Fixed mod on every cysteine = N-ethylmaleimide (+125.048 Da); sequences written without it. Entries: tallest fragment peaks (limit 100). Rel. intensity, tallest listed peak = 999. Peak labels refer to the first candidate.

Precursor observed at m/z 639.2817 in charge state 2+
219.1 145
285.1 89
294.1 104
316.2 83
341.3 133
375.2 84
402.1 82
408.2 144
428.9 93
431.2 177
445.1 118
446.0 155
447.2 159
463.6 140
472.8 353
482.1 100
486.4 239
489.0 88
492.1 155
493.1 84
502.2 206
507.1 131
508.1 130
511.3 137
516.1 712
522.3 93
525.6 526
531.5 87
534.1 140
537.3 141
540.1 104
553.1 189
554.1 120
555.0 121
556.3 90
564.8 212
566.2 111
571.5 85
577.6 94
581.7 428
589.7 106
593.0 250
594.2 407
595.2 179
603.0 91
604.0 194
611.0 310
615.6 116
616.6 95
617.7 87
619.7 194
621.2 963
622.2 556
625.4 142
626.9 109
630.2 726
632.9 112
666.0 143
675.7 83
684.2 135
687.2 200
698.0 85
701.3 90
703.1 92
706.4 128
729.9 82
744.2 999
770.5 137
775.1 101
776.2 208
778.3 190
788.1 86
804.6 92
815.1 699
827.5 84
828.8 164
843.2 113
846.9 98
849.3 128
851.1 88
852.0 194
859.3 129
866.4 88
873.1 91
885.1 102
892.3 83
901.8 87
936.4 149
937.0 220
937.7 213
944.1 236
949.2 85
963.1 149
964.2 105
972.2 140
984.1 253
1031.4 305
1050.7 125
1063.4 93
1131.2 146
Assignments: a2 219.1 | y2 294.1 | y3 431.2 | y9(2+) 472.8 | y4 502.2 | y10(2+) or b5-H2O 516.1 | b5 534.1 | y11(2+) 581.7 | y6 687.2 | y7 744.2 | b8 776.2 | y8 815.1 | b10 984.1 | y10 1031.4 | b11 1131.2
Top hit: DMSEAGGQAHFK (prob. 99%)
Elemental formula: C53H80N16O19S; Theoretical neutral mass: 1276.5506 Da; Precursor mass error: -1.4 ppm; Bonds covered: 10 of 11; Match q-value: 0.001; Peptide ends: one end was not made by the enzyme; Stretches of unproven order: G7-Q8

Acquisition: The peptides result from digestion with trypsin. Instrument = Orbitrap Fusion Lumos; fragmentation = CID. Fragment m/z values are accurate only to about 0.5.